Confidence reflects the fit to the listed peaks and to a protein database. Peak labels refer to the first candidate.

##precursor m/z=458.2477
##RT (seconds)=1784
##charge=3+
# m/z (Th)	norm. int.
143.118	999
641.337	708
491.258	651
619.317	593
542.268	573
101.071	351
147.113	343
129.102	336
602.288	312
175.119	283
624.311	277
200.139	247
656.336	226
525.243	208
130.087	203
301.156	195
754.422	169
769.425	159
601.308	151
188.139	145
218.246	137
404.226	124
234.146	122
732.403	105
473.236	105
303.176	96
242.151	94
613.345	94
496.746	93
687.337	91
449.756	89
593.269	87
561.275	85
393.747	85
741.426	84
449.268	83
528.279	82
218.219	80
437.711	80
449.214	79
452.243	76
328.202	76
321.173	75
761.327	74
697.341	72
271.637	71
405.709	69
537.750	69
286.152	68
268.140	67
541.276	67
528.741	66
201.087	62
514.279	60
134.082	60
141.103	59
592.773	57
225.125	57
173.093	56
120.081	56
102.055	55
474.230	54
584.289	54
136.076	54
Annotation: 175.119 = y1; 303.176 = y2; 404.226 = y3; 491.258 = y4; 619.317 = y5; 732.403 = y6; 542.268 = b4; 271.637 = b4++; 641.337 = b5; 321.173 = b5++; 754.422 = b6; 286.152 = y2-NH3; 474.230 = y4-NH3; 601.308 = y5-H2O; 602.288 = y5-NH3; 301.156 = y5-H2O++; 268.140 = b2-NH3; 134.082 = b2-H2O++; 525.243 = b4-NH3; 624.311 = b5-NH3; 101.071 = a1; 613.345 = a5; 452.243 = precursor-H2O+++; 242.151 = internal LQ
Peptide candidates: {"QRAE(cam)VLQSTQR": "medium, 65%", "(cam)-QRAEVLQSTQR": "very low, 5%"}
The fragments leave the site open.

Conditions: Sample organism: Homo sapiens. The sample: material: CD4+ T helper cells (TH0 culture); treatment: UV crosslinking; extract: oligo-dT RNA interactome capture eluate, RNase treated. Digestion: trypsin. Setup: Q Exactive HF, HCD.